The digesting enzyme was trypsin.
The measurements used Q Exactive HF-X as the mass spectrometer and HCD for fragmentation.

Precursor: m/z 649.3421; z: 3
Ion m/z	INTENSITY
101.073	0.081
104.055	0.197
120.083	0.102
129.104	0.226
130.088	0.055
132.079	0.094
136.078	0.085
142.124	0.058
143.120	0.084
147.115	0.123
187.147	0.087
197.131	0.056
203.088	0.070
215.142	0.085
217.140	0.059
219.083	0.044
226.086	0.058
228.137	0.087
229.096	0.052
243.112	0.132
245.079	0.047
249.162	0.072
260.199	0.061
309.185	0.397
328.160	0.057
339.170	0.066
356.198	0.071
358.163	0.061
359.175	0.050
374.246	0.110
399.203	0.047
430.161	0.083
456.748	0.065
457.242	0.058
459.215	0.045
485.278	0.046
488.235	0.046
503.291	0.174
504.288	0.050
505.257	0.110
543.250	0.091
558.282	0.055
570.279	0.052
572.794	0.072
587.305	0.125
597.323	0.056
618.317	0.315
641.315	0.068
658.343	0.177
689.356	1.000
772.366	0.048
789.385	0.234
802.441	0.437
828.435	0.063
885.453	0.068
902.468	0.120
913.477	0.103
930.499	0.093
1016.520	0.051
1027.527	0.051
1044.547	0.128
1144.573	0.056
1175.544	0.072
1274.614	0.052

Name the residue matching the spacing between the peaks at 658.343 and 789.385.
Here the gap is 131.042, a match for methionine (M) with its residue mass of 131.040.

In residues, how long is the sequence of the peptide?
Residue count: 17.

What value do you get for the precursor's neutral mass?
The expression (m/z − 1.00728) × 3 evaluates to 1945.004 Da.

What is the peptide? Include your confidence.
MKNNVAMLNQLADENIK
Confidence: 99%

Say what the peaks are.
101.073 → imm. Q
104.055 → imm. M
129.104 → y1-H2O+
130.088 → y1-NH3+
147.115 → y1+
203.088 → internal-AM
228.137 → internal-LN
229.096 → internal-NN
243.112 → internal-NQ
245.079 → internal-DE
260.199 → y2+
356.198 → internal-LNQ
374.246 → y3+
399.203 → internal-NNVA
430.161 → internal-ADEN
456.748 → y8-H2O++
457.242 → y8-NH3++
485.278 → y4-H2O+
488.235 → b4+
503.291 → y4+
570.279 → b5-NH3+
572.794 → b10++
587.305 → b5+
618.317 → y5+
641.315 → b6-NH3+
658.343 → b6+
689.356 → y6+
772.366 → b7-NH3+
789.385 → b7+
802.441 → y7+
902.468 → b8+
913.477 → y8-NH3+
930.499 → y8+
1016.520 → b9+
1027.527 → y9-NH3+
1044.547 → y9+
1144.573 → b10+

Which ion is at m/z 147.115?
m/z 147.115 is due to y1+, that is, the last residue (K), charge 1+.

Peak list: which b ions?
b4, b5, b6, b7, b8, b9 and b10.

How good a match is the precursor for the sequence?
Theoretical m/z 649.3326; mass error +14.6 ppm.

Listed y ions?
y1, y2, y3, y4, y5, y6, y7, y8 and y9.